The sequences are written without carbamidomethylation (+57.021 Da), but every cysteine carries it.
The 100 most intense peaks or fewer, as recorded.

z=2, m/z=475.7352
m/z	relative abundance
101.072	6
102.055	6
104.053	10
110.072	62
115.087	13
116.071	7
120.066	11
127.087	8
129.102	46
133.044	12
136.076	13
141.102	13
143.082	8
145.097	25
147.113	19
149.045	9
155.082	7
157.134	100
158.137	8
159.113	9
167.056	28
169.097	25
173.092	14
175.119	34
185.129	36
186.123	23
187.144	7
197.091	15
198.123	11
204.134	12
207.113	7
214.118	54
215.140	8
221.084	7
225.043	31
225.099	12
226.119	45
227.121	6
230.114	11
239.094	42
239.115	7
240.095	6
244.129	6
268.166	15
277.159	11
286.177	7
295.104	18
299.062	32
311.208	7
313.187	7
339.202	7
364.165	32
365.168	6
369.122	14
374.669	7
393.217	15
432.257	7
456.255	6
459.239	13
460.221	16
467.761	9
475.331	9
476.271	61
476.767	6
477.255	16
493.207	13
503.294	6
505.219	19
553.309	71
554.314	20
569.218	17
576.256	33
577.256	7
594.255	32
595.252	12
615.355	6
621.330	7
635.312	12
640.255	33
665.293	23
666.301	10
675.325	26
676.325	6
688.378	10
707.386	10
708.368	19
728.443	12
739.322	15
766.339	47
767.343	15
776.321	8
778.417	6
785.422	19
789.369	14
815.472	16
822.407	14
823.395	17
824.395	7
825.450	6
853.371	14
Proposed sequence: ALTATECGK, firm, 99%
Chemical formula: C38H67N11O15S; Intensity explained: 28%; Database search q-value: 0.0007; Measured neutral mass: 949.456 Da; Peptide ends: one end was not made by the enzyme
Peak labels: y1 (147.113), y2 (204.134), y3 (364.165), y4 (493.207), y5 (594.255), y6 (665.293), y7 (766.339), b2 (185.129), b3 (286.177), y1-H2O (129.102), y2-H2O (186.123), y7-H2O 2+ (374.669), b3-H2O (268.166), b4-H2O (339.202), a2 (157.134), imm(E) (102.055), imm(C(cam)) (133.044), a2 isotope (158.137), y3 isotope (365.168), y5 isotope (595.252), y6 isotope (666.301), y7 isotope (767.343)

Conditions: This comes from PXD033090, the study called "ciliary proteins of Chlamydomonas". The biological material was derived from Chlamydomonas reinhardtii. enzyme=trypsin. MS2 spectra: HCD, acquired on Q Exactive HF.